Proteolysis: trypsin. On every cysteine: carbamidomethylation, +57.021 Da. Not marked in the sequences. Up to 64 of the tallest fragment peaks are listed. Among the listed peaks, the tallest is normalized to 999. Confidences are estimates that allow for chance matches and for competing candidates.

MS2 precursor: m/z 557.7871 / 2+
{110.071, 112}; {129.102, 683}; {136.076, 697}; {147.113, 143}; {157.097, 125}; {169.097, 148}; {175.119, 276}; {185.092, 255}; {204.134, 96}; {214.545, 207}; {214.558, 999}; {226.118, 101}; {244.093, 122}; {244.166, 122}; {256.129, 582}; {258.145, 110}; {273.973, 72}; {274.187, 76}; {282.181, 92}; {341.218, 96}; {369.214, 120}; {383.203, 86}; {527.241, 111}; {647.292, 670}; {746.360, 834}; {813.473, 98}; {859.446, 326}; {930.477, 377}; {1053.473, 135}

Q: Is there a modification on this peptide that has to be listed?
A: None to report.

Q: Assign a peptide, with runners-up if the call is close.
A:
1. SPALVSCPQR (secure, 99%)

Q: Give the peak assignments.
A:
mz,ion
157.097,a2
169.097,int. PA
175.119,y1
185.092,b2
226.118,int. PQ
256.129,b3
282.181,int. PAL
341.218,a4
369.214,b4
383.203,y3-NH3
647.292,y5
746.360,y6
859.446,y7
930.477,y8

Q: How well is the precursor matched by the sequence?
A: The error is -0.4 ppm, given a calculated m/z of 557.7873.